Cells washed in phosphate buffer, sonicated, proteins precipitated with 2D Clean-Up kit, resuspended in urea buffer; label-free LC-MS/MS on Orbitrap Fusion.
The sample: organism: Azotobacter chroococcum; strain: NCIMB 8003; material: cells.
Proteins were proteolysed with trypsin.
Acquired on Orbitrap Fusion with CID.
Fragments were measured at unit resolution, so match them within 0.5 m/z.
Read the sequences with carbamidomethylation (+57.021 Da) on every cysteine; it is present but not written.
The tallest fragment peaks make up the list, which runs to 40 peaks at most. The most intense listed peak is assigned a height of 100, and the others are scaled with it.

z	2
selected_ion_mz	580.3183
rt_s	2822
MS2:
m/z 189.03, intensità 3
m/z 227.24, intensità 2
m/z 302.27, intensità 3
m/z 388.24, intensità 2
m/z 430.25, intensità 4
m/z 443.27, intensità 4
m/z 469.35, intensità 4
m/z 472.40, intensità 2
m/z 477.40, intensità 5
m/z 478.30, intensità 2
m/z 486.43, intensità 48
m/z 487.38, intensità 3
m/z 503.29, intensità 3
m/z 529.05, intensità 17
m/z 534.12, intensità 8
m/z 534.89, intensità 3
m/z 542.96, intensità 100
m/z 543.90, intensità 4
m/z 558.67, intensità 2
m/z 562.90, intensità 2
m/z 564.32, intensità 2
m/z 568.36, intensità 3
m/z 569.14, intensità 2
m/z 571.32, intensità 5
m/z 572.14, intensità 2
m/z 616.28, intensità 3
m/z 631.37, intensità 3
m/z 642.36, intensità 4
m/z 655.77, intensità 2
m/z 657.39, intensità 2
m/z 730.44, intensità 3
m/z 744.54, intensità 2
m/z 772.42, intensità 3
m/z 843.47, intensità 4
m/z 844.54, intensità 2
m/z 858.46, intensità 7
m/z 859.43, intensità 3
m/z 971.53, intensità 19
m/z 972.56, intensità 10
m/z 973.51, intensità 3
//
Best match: GMQADKVQILG [secure]
Formula: C49H86N14O16S; Monoisotopic mass: 1158.6067 Da; Bond coverage: 6 of 10
Fragment assignments:
302.27: y3
430.25: y4
657.39: y6
772.42: y7
843.47: y8
388.24: b4
503.29: b5
631.37: b6
730.44: b7
858.46: b8
486.43: y9²⁺ or b9²⁺
542.96: b10²⁺ or y10-H2O²⁺
971.53: b9 or y9
571.32: precursor-H2O²⁺
844.54: y8 M+1
859.43: b8 M+1